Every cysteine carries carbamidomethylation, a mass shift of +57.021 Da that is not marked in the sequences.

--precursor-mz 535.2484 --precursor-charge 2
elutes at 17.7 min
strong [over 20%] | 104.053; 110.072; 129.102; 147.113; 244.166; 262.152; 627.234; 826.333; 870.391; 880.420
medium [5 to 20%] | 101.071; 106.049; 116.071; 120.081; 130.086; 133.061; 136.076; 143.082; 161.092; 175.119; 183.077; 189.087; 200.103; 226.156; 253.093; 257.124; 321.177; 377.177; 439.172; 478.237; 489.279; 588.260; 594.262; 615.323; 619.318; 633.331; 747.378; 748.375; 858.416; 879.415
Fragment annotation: y(2) = 244.166, Imm-H = 110.072, Imm-M = 104.053, y(1) = 147.113, y(1)-H2O = 129.102, y(7) = 870.391, b(7) = 826.333, b(2)-NH3 = 183.077, y(2)-H2O = 226.156, WHD internal = 439.172, b(2) = 200.103, y(4)-H2O = 478.237, HD internal = 253.093, y(1)-NH3 = 130.086, b(3) = 257.124, Imm-Q = 101.071
Assignment: AQGMWHDPK
Chance of being right: 98%
Chemical formula: C47H68N14O13S
Monoisotopic mass: 1068.4811 Da
Mass error: +1.1 ppm
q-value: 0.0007
Neutral mass: 1068.482 Da

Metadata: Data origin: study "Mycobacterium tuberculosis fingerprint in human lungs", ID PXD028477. The study's record names Homo sapiens and Mycobacterium tuberculosis H37Rv. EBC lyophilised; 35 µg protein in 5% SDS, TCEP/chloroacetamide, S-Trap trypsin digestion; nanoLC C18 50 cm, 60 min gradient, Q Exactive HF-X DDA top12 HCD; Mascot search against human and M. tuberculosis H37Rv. Sample conditions: material: exhaled breath condensate; extract: total protein, trypsin digest. The protease used was trypsin. The instrument used was Q Exactive HF-X.